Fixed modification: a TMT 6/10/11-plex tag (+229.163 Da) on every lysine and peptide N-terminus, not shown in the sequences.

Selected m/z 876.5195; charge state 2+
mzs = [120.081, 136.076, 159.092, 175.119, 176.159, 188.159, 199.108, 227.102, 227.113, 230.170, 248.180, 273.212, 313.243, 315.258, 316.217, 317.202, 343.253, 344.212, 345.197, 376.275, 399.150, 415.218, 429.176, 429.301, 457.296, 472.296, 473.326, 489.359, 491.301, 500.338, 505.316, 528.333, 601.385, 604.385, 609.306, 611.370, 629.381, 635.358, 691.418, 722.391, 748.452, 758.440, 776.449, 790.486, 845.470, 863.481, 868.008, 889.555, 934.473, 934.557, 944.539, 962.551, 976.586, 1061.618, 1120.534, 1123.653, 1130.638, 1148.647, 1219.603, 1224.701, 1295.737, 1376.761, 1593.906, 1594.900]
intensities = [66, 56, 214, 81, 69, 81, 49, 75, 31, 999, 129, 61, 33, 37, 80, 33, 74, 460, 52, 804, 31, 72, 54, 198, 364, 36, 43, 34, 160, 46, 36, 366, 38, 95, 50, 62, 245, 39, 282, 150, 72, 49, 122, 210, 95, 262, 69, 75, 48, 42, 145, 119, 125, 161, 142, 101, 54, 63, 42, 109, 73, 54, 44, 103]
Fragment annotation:
376.28: y1
491.30: y2
604.39: y3
691.42: y4
790.49: y5
889.56: y6
976.59: y7
1123.65: y8
1224.70: y9
1295.74: y10
344.21: b1
457.30: b2
528.33: b3
629.38: b4
776.45: b5
863.48: b6
962.55: b7
1061.62: b8
1148.65: b9
1376.76: b11
611.37: b4-H2O
758.44: b5-H2O
845.47: b6-H2O
944.54: b7-H2O
1130.64: b9-H2O
316.22: a1
429.30: a2
500.34: a3
601.39: a4
748.45: a5
934.56: a7
868.01: precursor-NH3++
415.22: int. VSID
120.08: imm(F)
230.17: intact tag
First choice: NLATFSVVSIDK
Posterior probability: 0.99
Elemental formula: C74[13C]8H136N16[15N]2O23 | Precursor error: +0.6 ppm | Intensity explained: 77% | Backbone bonds with an ion: 11 of 11 | From protein: LD12946p (MSBP, Q9VXM4) | Organism: Drosophila melanogaster | Residues the ladder does not order: none

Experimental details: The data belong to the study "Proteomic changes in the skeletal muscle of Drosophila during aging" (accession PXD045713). Sample organism: Drosophila melanogaster. Sample details: run type: fraction series; strain: w1118; material: thorax (skeletal muscle), male; mixed conditions: age 1 week and 8 weeks; fraction: 7. Proteolysis: trypsin. Acquisition details: instrument Orbitrap Fusion, fragmentation HCD.